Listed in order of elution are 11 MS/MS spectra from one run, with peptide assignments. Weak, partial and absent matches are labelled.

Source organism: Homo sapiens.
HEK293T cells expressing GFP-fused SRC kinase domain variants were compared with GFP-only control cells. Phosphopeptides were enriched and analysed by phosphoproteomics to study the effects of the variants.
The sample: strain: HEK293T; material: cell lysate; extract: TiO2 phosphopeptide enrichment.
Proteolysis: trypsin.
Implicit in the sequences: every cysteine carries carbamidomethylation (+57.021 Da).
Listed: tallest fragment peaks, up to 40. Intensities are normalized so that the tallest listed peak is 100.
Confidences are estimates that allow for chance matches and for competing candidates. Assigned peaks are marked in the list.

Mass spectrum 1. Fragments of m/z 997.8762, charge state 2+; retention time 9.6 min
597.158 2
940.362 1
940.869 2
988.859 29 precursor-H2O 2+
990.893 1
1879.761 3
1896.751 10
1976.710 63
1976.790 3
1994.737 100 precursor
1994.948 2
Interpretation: QNGSNDSDRY[+79.9663]SDNEEGK
Probability: 20%
Next best: QNGSNDSDRYS[+79.9663]DNEEGK (prob. 20%); QNGSNDS[+79.9663]DRYSDNEEGK (prob. 15%); QNGS[+79.9663]NDSDRYSDNEEGK (prob. 10%)
Localization is not certain.

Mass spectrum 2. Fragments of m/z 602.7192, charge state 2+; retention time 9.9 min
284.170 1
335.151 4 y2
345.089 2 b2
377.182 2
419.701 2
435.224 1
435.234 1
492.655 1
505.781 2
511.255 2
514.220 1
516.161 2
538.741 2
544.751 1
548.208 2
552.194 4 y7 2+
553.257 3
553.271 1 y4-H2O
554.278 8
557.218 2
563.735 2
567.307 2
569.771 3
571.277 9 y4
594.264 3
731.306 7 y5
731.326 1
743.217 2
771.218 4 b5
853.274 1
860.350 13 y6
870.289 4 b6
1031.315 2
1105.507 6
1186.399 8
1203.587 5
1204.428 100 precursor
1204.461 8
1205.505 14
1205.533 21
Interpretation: TY[+79.9663]ECHVCR
Probability: 99%
Modified residues: phosphorylation on Y2
Stretches of unproven order: C7-R8

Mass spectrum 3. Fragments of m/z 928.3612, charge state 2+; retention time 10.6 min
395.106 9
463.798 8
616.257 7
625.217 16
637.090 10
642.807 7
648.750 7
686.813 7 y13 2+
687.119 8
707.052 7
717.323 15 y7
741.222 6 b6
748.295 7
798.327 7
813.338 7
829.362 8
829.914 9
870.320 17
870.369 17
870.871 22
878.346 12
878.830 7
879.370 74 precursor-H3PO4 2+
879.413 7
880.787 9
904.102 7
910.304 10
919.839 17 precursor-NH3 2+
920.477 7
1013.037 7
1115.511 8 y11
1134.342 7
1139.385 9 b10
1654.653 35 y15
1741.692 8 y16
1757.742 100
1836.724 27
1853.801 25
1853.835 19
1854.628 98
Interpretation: NSS[+79.9663]DQEGNNISSSSGHR
Probability: 55%
Next best: NS[+79.9663]SDQEGNNISSSSGHR (prob. 35%)
Localization is not certain.

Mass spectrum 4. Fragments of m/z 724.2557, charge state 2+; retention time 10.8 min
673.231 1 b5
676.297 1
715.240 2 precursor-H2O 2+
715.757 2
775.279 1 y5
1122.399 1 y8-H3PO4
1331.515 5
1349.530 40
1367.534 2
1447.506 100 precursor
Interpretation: RAS[+79.9663]YDY[+79.9663]NQDR
Probability: 40%
Next best: RASY[+79.9663]DY[+79.9663]NQDR (prob. 20%)
Localization is not certain.

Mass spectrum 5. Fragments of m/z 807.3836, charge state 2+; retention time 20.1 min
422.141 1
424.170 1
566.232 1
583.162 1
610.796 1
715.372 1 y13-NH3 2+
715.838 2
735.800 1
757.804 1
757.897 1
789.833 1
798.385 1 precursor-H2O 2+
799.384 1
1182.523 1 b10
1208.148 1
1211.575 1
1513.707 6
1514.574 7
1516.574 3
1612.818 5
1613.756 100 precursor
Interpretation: S[+79.9663]PESRPSVVYPSTK
Probability: 35%
Next best: SPESRPSVVY[+79.9663]PSTK (prob. 10%); SPES[+79.9663]RPSVVYPSTK (prob. 5%); SPESRPS[+79.9663]VVYPSTK (prob. 5%)
Localization is not certain.

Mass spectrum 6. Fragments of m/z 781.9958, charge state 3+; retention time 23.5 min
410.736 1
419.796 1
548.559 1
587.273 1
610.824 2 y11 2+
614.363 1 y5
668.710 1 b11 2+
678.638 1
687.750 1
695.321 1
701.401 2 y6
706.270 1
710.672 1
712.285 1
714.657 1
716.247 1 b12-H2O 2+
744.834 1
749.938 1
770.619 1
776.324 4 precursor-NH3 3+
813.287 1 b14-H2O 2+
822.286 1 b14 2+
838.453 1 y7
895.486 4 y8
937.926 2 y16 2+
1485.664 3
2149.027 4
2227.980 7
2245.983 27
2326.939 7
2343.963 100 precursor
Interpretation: TNSS[+79.9663]DSERS[+79.9663]PDLGHSTQIPR
Probability: 30%
Next best: T[+79.9663]NSSDSERS[+79.9663]PDLGHSTQIPR (prob. 25%); TNS[+79.9663]SDSERS[+79.9663]PDLGHSTQIPR (prob. 20%); TNSS[+79.9663]DS[+79.9663]ERSPDLGHSTQIPR (prob. 5%)
Localization is not certain.

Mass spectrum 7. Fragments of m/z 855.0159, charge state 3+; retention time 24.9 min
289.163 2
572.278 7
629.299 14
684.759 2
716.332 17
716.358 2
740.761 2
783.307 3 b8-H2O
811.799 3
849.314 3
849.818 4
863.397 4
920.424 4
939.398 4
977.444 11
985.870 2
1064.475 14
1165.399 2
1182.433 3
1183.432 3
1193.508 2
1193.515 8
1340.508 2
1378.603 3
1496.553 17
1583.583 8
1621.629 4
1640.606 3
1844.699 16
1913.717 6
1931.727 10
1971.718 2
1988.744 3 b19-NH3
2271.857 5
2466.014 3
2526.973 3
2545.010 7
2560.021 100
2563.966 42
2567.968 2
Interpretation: S[+79.9663]ISGTSTSEKPNSM[+15.9949]DTANTS[+79.9663]PFK
Probability: 15%
Next best: SIS[+79.9663]GTSTSEKPNSM[+15.9949]DTANTS[+79.9663]PFK (prob. 10%); SISGTS[+79.9663]TSEKPNSM[+15.9949]DTANTS[+79.9663]PFK (prob. 5%)
Localization is not certain.

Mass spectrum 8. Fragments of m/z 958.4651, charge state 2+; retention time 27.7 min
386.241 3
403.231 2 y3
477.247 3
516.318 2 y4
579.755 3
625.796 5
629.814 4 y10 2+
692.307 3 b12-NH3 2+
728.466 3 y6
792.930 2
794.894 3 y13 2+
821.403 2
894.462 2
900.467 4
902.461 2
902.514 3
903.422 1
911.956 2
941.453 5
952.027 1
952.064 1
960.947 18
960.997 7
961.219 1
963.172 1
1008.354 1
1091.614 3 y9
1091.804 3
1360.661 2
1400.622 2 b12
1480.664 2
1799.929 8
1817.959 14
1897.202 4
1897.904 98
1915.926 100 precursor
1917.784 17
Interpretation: QAQTQTS[+79.9663]PEHLVLQQK
Probability: 80%

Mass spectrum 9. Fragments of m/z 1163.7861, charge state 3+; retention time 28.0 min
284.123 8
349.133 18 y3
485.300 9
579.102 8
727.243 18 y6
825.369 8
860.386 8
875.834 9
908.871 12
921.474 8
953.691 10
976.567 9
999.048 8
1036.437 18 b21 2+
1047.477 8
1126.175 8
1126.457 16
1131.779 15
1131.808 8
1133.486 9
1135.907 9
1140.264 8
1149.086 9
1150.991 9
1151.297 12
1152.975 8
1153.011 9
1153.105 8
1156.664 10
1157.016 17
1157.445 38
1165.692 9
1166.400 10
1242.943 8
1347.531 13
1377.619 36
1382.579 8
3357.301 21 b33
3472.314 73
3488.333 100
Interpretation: T[+79.9663]PSLSSSGSSDGGTRPSSSQQGFGDDEACSMDTN
Probability: 25%
Next best: TPS[+79.9663]LSSSGSSDGGTRPSSSQQGFGDDEACSMDTN (prob. 5%); TPSLS[+79.9663]SSGSSDGGTRPSSSQQGFGDDEACSMDTN (prob. 5%)
Localization is not certain.

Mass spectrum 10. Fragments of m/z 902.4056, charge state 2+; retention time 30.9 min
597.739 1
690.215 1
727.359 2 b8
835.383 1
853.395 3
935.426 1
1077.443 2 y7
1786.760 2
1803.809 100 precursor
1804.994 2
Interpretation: GVGVALDDPY[+79.9663]ENYRR
Probability: 35%
Next best: GVGVALDDPYENY[+79.9663]RR (prob. 20%)
Localization is not certain.

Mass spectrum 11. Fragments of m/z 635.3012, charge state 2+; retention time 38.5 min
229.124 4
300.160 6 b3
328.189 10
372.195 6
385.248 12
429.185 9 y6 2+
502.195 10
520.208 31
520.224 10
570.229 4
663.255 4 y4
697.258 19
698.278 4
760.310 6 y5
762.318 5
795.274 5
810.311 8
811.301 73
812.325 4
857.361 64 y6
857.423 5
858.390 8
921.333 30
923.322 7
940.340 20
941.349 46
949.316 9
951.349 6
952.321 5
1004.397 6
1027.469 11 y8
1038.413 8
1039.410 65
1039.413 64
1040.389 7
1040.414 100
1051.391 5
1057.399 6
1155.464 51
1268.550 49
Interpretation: LEGLPPSWY[+79.9663]K
Probability: 90%
Modified residues: phosphorylation on Y9
Stretches of unproven order: L1-E2, S7-K10